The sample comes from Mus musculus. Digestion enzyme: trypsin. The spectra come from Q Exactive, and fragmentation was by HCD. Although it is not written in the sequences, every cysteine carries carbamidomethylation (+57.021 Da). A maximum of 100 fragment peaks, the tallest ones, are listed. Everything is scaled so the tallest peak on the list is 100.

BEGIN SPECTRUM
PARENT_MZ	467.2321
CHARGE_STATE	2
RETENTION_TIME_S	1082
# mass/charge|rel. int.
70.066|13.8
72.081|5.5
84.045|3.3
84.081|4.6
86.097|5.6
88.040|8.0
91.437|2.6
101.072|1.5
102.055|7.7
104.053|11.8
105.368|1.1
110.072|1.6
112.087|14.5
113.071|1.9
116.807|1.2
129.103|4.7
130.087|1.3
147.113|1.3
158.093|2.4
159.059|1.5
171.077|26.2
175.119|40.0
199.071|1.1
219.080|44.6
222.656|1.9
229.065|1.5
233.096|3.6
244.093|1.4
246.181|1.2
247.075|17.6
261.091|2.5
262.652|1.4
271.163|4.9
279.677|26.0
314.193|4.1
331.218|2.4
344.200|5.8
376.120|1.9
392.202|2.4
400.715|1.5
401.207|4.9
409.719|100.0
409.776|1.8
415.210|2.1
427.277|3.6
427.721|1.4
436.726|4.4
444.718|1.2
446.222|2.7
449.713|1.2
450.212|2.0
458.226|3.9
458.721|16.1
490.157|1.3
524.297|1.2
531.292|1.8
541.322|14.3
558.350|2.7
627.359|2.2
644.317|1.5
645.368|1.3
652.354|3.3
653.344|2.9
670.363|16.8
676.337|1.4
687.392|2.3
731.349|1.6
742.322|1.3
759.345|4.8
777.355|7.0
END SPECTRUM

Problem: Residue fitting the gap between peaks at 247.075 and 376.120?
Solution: Gap: 129.045 | Match: glutamate (E) | Residue mass: 129.043

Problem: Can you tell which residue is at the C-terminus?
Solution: Residue: arginine (R).

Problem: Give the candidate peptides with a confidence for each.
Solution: DMENLRR
Confidence in the match: very high

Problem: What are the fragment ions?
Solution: 84.045 (imm. E-H2O), 86.097 (imm. L/I), 88.040 (a1), 102.055 (imm. E), 104.053 (imm. M), 112.087 (imm. R-NH3), 158.093 (y1-NH3), 175.119 (y1), 219.080 (a2), 229.065 (b2-H2O), 233.096 (internal-ME-CO), 244.093 (internal-EN), 247.075 (b2), 261.091 (internal-ME), 271.163 (y4-NH3++), 279.677 (y4++), 314.193 (y2-NH3), 331.218 (y2), 344.200 (y5++), 376.120 (b3), 400.715 (y6-H2O++), 401.207 (y6-NH3++), 409.719 (y6++), 427.277 (y3-NH3), 458.226 (p-H2O++), 458.721 (p-NH3++), 490.157 (b4), 541.322 (y4-NH3), 558.350 (y4), 670.363 (y5-NH3), 687.392 (y5), 731.349 (a6), 742.322 (b6-NH3), 759.345 (b6)

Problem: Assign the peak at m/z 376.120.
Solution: The signal at m/z 376.120 is annotated b3: the first 3 residues (DME), charge 1+.